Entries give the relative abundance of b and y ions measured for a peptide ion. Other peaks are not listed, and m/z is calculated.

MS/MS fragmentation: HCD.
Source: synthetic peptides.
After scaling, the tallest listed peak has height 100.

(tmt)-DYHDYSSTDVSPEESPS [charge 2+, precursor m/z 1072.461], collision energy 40
106.050; 2 "y1"
203.103; 94 "y2"
290.135; 14 "y3"
345.197; 53 "b1"
419.177; 1 "y4"
508.260; 43 "b2"
645.319; 36 "b3"
657.278; 47 "b9²⁺"
706.812; 2 "b10²⁺"
732.305; 2 "y7"
760.346; 100 "b4"
923.410; 21 "b5"
1010.442; 9 "b6"
1097.474; 3 "b7"
1198.521; 2 "b8"
1313.548; 25 "b9"
1412.617; 2 "b10"
1499.649; 1 "b11"

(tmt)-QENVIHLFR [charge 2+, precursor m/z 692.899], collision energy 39
175.119; 52 "y1"
322.187; 16 "y2"
358.229; 42 "b1"
435.271; 10 "y3"
475.766; 7 "b6²⁺"
487.271; 38 "b2"
572.330; 15 "y4"
601.314; 92 "b3"
685.414; 7 "y5"
700.383; 100 "b4"
784.483; 6 "y6"
813.467; 60 "b5"
898.526; 11 "y7"
950.526; 6 "b6"
1027.568; 9 "y8"

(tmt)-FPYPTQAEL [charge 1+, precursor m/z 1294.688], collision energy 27
377.239; 48 "b1"
460.240; 3 "y4"
474.291; 8 "b2"
637.355; 83 "b3"
658.341; 59 "y6"
734.407; 2 "b4"
821.404; 5 "y7"
835.455; 13 "b5"
918.457; 100 "y8"
963.514; 27 "b6"
1034.551; 25 "b7"
1163.593; 28 "b8"

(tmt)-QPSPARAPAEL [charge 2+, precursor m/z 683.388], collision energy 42
132.102; 3 "y1"
261.145; 2 "y2"
332.182; 1 "y3"
358.229; 100 "b1"
429.234; 15 "y4"
433.756; 20 "b6²⁺"
455.282; 10 "b2"
469.274; 2 "b7²⁺"
500.271; 5 "y5"
517.801; 2 "b8²⁺"
542.314; 27 "b3"
553.319; 3 "b9²⁺"
617.841; 4 "b10²⁺"
656.373; 4 "y6"
710.403; 8 "b5"
727.410; 5 "y7"
824.462; 10 "y8"
911.495; 6 "y9"
1008.547; 55 "y10"

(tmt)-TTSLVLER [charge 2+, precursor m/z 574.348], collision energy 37
175.119; 100 "y1"
304.162; 6 "y2"
331.218; 15 "b1"
417.246; 7 "y3"
432.266; 9 "b2"
516.314; 7 "y4"
519.298; 38 "b3"
629.398; 6 "y5"
632.382; 86 "b4"
716.430; 10 "y6"
731.450; 79 "b5"
817.478; 18 "y7"
844.534; 21 "b6"
973.577; 18 "b7"

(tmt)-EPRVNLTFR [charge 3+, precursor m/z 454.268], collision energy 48
175.119; 77 "y1"
306.687; 16 "b3²⁺"
322.187; 17 "y2"
356.221; 2 "b4²⁺"
359.213; 100 "b1"
413.243; 26 "b5²⁺"
423.235; 17 "y3"
453.269; 2 "y7²⁺"
469.785; 2 "b6²⁺"
501.796; 15 "y8²⁺"
520.309; 1 "b7²⁺"
536.319; 12 "y4"
650.362; 15 "y5"
749.430; 12 "y6"
825.478; 1 "b5"

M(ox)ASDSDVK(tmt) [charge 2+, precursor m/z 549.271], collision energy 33
219.080; 100 "b2"
306.112; 19 "b3"
376.276; 82 "y1"
421.139; 12 "b4"
475.344; 57 "y2"
508.171; 6 "b5"
590.371; 41 "y3"
677.403; 59 "y4"
792.430; 57 "y5"
879.462; 89 "y6"
950.499; 13 "y7"

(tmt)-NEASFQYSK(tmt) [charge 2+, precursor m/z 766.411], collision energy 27
344.213; 49 "b1"
376.276; 50 "y1"
463.308; 62 "y2"
473.256; 100 "b2"
544.293; 61 "b3"
626.371; 58 "y3"
631.325; 41 "b4"
754.430; 45 "y4"
778.393; 35 "b5"
901.498; 25 "y5"
906.452; 40 "b6"
988.530; 32 "y6"
1059.567; 45 "y7"
1069.515; 23 "b7"
1156.547; 15 "b8"
1188.610; 16 "y8"

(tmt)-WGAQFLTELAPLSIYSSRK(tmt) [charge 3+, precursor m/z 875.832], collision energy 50
376.276; 24 "y1"
416.250; 22 "b1"
473.271; 30 "b2"
532.377; 1 "y2"
544.308; 56 "b3"
619.409; 2 "y3"
640.382; 1 "y9²⁺"
672.367; 100 "b4"
706.441; 2 "y4"
819.435; 44 "b5"
869.504; 4 "y5"
932.519; 12 "b6"
982.588; 1 "y6"
1033.567; 6 "b7"
1069.620; 4 "y7"
1105.623; 2 "y18²⁺"
1162.609; 4 "b8"
1182.704; 2 "y8"
1279.757; 6 "y9"
1350.794; 2 "y10"

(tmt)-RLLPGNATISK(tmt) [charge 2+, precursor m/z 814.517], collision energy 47
376.276; 34 "y1"
386.271; 100 "b1"
440.782; 9 "b6²⁺"
463.308; 46 "y2"
499.355; 21 "b2"
576.392; 13 "y3"
612.439; 9 "b3"
677.440; 7 "y4"
748.477; 4 "y5"
766.514; 6 "b5"
880.557; 8 "b6"
1016.594; 10 "y8"
1052.641; 3 "b8"

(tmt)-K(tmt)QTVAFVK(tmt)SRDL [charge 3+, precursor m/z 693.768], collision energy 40
132.102; 5 "y1"
294.218; 17 "b1²⁺"
358.247; 28 "b2²⁺"
408.771; 100 "b3²⁺"
458.305; 60 "b4²⁺"
473.798; 8 "y6²⁺"
490.262; 15 "y4"
493.824; 80 "b5²⁺"
547.332; 17 "y7²⁺"
567.358; 43 "b6²⁺"
587.428; 18 "b1"
616.892; 13 "b7²⁺"
715.487; 10 "b2"
795.521; 8 "b8²⁺"
816.534; 8 "b3"
847.520; 43 "y5"
915.603; 13 "b4"
946.588; 20 "y6"
986.640; 13 "b5"
1093.657; 17 "y7"
1164.694; 38 "y8"
1263.762; 17 "y9"
1364.810; 13 "y10"
1492.869; 15 "y11"

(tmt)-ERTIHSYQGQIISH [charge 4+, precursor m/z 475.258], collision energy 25
156.077; 36 "y1"
178.600; 2 "y3²⁺"
235.142; 7 "y4²⁺"
243.109; 40 "y2"
299.171; 6 "y5²⁺"
318.517; 3 "b6³⁺"
356.193; 51 "y3"
372.871; 20 "b7³⁺"
391.711; 5 "y7²⁺"
415.558; 64 "b8³⁺"
433.756; 15 "b5²⁺"
434.565; 59 "b9³⁺"
469.277; 64 "y4"
477.251; 80 "b10³⁺"
514.946; 5 "b11³⁺"
558.804; 100 "b7²⁺"
581.651; 5 "b13³⁺"
597.336; 10 "y5"
622.833; 41 "b8²⁺"
651.344; 75 "b9²⁺"
654.357; 32 "y6"
715.373; 47 "b10²⁺"
771.915; 9 "b11²⁺"
782.416; 6 "y7"

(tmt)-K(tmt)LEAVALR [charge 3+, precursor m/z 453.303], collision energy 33
175.119; 62 "y1"
288.203; 3 "y2"
294.218; 16 "b1²⁺"
350.760; 6 "b2²⁺"
359.240; 3 "y3"
415.281; 27 "b3²⁺"
450.800; 46 "b4²⁺"
458.309; 6 "y4"
500.334; 64 "b5²⁺"
529.346; 17 "y5"
535.852; 100 "b6²⁺"
587.428; 2 "b1"
592.394; 25 "b7²⁺"
658.388; 9 "y6"
771.472; 10 "y7"
900.592; 1 "b4"
1070.697; 2 "b6"